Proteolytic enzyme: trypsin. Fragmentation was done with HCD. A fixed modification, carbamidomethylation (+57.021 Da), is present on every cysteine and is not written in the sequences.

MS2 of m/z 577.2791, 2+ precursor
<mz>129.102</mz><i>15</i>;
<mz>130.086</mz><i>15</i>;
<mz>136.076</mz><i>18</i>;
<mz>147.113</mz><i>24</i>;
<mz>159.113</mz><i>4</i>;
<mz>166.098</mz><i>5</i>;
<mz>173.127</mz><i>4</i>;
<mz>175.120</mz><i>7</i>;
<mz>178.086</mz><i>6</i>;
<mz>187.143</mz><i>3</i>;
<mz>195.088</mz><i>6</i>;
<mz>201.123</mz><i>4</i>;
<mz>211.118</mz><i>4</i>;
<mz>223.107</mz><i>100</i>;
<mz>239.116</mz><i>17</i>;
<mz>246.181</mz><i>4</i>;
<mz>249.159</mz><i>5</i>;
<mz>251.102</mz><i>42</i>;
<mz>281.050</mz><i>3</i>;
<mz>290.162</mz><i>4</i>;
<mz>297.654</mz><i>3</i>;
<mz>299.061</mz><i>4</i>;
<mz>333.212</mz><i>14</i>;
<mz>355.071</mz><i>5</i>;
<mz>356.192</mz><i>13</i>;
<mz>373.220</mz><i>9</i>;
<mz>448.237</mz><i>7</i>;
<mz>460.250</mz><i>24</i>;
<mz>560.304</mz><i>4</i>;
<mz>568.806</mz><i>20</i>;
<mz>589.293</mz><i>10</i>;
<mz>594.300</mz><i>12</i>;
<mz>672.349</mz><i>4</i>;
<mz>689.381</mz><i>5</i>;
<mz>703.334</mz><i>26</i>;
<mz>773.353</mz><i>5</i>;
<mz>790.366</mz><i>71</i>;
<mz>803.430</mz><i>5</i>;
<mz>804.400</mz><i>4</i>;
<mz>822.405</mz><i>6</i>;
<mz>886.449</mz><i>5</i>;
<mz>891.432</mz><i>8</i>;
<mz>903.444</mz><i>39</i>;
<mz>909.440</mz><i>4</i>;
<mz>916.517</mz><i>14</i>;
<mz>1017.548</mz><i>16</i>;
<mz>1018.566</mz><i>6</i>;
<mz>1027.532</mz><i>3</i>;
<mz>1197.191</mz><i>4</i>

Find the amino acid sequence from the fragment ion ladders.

For the precursor at m/z 577.2791 in charge state 2+, the neutral mass is 1152.544 Da.

y ladder, read from the C-terminal end, beginning with water plus a proton (19.018):
y1 175.120: +156.102 = R
y3 373.220: +198.100 = possibly P + T (order not shown)
y4 460.250: +87.030 = S
y5 589.293: +129.043 = E
y6 703.334: +114.041 = N
y7 790.366: +87.032 = S
y8 903.444: +113.078 = L/I
Spacing between the final y ion and MH+: 250.11 = possibly S + Y (order not shown)

Partial sequence: {250.11}LSNES{198.100}R. I and L are not distinguished.

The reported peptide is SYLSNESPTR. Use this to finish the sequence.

250.11 Da is SY, whose residues add up to 250.095.
198.100 Da is PT, whose residues add up to 198.100.
Peptide mass: 1152.541 Da (calculated).

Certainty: 0.99
Peak annotations: y1 +R = 175.12 | y3 +PT = 373.22 | y4 +S = 460.25 | y5 +E = 589.29 | y6 +N = 703.33 | y7 +S = 790.37 | y8 +L = 903.44 | b2 +SY = 251.10 | y3-NH3 = 356.19 | a2 = 223.11 | int(LS-CO) = 173.13 | int(LS) = 201.12 | immonium Y = 136.08